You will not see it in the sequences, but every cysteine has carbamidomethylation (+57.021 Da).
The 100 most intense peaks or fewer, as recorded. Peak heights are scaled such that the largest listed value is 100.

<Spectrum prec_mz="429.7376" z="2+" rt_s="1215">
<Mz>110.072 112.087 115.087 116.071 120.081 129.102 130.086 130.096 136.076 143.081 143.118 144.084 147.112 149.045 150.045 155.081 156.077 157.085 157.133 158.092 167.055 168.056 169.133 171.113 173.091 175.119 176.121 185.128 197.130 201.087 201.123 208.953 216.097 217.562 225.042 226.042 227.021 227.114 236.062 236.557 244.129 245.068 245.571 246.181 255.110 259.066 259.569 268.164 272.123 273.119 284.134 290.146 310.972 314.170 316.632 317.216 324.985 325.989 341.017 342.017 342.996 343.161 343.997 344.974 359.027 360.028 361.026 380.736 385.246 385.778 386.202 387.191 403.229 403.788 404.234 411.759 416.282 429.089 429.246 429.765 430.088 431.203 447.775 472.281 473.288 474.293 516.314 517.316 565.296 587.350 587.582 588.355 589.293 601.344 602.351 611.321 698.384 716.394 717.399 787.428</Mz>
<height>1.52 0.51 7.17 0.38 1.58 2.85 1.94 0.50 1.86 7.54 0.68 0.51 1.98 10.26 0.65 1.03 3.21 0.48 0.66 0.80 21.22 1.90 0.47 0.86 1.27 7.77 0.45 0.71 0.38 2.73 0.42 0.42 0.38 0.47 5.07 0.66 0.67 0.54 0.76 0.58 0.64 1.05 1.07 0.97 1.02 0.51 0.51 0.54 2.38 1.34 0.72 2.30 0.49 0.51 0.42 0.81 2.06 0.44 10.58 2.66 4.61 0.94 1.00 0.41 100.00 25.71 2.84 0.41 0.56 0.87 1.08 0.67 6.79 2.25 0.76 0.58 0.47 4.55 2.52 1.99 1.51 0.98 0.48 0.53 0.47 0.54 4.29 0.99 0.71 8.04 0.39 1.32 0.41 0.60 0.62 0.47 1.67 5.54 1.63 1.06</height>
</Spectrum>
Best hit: AAEAILDR
Confidence in the match: toss-up, 50%
Alternative assignments: AAEAIIDR, toss-up, 50%
Fragment annotation (first sequence):
175.12 y1
290.15 y2
403.23 y3
516.31 y4
587.35 y5
716.39 y6
787.43 y7
143.08 b2
272.12 b3
343.16 b4
158.09 y1-NH3
273.12 y2-NH3
386.20 y3-NH3
698.38 y6-H2O
115.09 a2
244.13 a3
314.17 int EAI
112.09 imm R-NH3
144.08 b2 isotope
176.12 y1 isotope
404.23 y3 isotope
517.32 y4 isotope
588.36 y5 isotope
717.40 y6 isotope

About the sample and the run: enzyme=trypsin. Acquired on Q Exactive with HCD.